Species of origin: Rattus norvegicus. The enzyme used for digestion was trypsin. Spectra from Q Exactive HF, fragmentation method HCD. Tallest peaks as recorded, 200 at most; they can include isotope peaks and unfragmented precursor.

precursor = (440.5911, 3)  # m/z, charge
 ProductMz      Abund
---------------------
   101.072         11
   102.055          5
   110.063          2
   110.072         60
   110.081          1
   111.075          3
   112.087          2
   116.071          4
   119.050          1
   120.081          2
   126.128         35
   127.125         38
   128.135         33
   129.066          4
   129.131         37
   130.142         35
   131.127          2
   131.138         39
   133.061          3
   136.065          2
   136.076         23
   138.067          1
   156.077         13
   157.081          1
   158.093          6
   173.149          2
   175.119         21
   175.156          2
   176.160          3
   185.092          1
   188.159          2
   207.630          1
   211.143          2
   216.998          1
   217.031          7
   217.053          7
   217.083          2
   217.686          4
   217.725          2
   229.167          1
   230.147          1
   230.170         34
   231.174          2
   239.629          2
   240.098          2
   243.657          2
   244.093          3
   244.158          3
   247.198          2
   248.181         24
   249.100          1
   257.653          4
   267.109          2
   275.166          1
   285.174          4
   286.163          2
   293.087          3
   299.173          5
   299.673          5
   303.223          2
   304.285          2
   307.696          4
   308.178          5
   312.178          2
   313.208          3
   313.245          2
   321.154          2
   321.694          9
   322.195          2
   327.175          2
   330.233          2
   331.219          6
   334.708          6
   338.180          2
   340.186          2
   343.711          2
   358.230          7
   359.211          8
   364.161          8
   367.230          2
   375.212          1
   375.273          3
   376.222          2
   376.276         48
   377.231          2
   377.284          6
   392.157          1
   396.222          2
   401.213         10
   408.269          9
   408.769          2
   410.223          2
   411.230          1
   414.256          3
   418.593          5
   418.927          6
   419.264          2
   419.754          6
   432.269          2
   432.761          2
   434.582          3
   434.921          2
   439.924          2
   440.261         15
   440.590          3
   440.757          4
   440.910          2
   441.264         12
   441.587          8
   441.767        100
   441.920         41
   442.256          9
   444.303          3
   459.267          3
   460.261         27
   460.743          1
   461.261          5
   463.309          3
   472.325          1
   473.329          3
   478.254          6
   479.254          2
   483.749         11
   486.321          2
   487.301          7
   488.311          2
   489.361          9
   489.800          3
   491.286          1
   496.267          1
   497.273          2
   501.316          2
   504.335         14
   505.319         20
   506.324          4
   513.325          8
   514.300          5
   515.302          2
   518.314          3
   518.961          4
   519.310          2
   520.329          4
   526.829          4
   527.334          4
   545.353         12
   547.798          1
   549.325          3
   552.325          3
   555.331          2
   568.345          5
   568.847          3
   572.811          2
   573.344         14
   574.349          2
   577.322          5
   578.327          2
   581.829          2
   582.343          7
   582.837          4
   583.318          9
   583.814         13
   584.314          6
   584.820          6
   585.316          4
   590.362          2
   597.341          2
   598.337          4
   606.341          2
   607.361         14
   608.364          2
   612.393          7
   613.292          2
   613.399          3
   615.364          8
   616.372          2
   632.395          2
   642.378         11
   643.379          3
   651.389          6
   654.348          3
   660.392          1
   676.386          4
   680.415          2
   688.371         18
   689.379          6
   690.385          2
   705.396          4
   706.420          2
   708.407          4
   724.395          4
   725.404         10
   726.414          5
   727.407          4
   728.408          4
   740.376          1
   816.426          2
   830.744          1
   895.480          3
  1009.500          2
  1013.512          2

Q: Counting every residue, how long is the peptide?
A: Length: 7 residues.

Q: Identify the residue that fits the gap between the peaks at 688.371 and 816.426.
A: Observed 128.055, residue mass 128.059, matched to glutamine (Q).

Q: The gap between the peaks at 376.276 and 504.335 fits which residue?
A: The difference is 128.059, which corresponds to glutamine (Q), residue mass 128.059.

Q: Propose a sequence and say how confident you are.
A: (+229.16)-ETLDQQK(+229.16)
ID confidence: almost certain, 98%
Alternative assignments: nothing close

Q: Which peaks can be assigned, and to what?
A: y1 (376.28), tag reporter (131.14), tag reporter (127.13), tag reporter (129.13), tag reporter (130.14), tag reporter (126.13), whole tag (230.17), tag reporter (128.14), b2 (460.26), b4 (688.37), y2 (504.34), b3 (573.34), a3 (545.35), Imm-Q (101.07), y3-NH3 (615.36), b1 (359.21), b4 13C (689.38), a1 (331.22), b2 13C (461.26), Imm-E (102.06), y2-NH3++ (244.16), p+++ (440.59), b4 13C2 (690.39), y3-NH3 13C (616.37), b3-H2O (555.33), a2 (432.27), b3 13C (574.35), whole tag 13C (231.17), y3 (632.40), b5 (816.43), y2-H2O (486.32)

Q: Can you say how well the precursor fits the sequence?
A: Against the calculated m/z of 440.5906, the error is +1.2 ppm.

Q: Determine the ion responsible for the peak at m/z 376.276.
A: What appears at m/z 376.276 is y1, namely the last residue (K), charge 1+.